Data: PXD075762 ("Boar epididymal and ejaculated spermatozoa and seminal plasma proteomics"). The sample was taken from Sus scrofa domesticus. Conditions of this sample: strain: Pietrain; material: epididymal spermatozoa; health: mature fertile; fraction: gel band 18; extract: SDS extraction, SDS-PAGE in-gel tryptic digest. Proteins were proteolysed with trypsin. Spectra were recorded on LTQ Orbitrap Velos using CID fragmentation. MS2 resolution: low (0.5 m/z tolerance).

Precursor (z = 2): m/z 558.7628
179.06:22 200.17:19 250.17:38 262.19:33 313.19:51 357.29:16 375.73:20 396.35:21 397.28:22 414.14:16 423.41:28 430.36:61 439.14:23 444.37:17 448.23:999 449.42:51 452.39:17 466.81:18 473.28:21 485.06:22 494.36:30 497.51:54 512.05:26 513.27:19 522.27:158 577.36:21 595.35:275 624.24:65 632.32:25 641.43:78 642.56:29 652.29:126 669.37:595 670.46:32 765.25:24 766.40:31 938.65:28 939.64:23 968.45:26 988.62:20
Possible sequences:
#1 FNLFFPTAC(+57.02) (99%)
PTMs: carbamidomethylation on C9; Chemical formula: C54H73N11O13S; Explained intensity: 81%; Backbone bonds with an ion: 6 of 8; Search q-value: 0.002; Precursor neutral mass: 1115.511 Da; Order taken from the database: F1-N2, L3-F4
Ion assignments: y1 at 179.06 | y2 at 250.17 | y4 at 448.23 | y5 at 595.35 | b2 at 262.19 | b4 at 522.27 | b5 at 669.37 | b6 at 766.40 | b8 at 938.65 | y4-18 at 430.36 | y5-18 at 577.36 | b3-18 at 357.29 | b5-17 at 652.29 | a4 at 494.36 | a5 at 641.43 | y4 M+1 at 449.42 | b5 M+1 at 670.46